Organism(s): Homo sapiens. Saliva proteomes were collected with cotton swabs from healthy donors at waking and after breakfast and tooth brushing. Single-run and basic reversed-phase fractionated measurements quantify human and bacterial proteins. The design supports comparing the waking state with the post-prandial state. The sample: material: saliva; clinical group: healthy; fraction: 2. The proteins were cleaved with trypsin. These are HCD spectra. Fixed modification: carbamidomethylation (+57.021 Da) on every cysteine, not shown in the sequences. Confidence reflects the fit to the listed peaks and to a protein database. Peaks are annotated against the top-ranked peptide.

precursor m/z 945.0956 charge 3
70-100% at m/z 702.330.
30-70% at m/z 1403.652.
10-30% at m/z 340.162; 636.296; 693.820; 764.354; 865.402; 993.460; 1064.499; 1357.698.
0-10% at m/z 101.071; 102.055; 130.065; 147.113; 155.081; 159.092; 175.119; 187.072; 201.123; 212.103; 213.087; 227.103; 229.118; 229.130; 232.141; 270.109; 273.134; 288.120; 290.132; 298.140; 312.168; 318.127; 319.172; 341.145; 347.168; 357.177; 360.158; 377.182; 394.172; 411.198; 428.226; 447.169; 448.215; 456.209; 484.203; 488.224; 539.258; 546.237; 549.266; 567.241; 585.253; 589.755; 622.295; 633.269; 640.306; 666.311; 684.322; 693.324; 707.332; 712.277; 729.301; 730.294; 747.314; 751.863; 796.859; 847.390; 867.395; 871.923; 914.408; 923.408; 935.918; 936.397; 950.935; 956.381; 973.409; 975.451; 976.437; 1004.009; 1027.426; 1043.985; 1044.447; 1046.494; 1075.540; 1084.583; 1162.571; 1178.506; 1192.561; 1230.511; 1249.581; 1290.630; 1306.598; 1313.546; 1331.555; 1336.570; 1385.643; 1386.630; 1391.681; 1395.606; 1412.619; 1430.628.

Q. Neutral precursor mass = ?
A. Taking the proton mass 1.00728 off the m/z and then multiplying by 3 gives 2832.265 Da.

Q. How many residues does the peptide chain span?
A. Residue count: 28.

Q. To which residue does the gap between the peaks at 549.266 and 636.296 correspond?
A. That is a gap of 87.030, so it matches serine (S) (residue mass 87.032).

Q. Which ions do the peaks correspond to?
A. y1 175.119 | y2 232.141 | y3 319.172 | y4 448.215 | y5 549.266 | y6 636.296 | y7 707.332 | y8 764.354 | y9 865.402 | y10 993.460 | y11 1064.499 | y12 1192.561 | y13 1249.581 | y14 1306.598 | y15 1403.652 | y15++ 702.330 | y16++ 751.863 | y22++ 1043.985 | b2 318.127 | b3 447.169 | b4 546.237 | b5 633.269 | b6 747.314 | b8 973.409 | b9 1044.447 | b11 1230.511 | b12 1331.555 | b13 1430.628 | y9-H2O 847.390 | y10-H2O 975.451 | y10-NH3 976.437 | y10-H2O++ 488.224 | y11-H2O 1046.494 | y15-H2O 1385.643 | y15-NH3 1386.630 | y15-H2O++ 693.324 | y15-NH3++ 693.820 | b6-H2O 729.301 | b6-NH3 730.294 | b8-NH3 956.381 | b9-NH3 1027.426 | b12-H2O 1313.546 | b13-H2O 1412.619 | a2 290.132 | int(PG) 155.081 | int(GE) 187.072 | int(TV) 201.123 | int(NP) 212.103 | int(PE) 227.103 | int(Q(+0.98)V) 229.118 | int(GET-H2O) 270.109 | int(GET) 288.120 | int(PEA) 298.140 | int(PGGQ) 340.162 | int(NPE) 341.145 | int(MQ(+0.98)V) 360.158 | int(PGGQA) 411.198 | int(PEAGE) 484.203 | int(PGGQAQ) 539.258 | int(PEAGET) 585.253 | Imm-Q 101.071 | Imm-E 102.055 | Imm-W 159.092

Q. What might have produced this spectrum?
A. WMQ(+0.98)VSNPEAGETVPGGQAQTGASTESGR
Posterior probability: 0.99
Other candidates: nothing close

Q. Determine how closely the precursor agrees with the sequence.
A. Against the calculated m/z of 945.0946, the error is +1.0 ppm.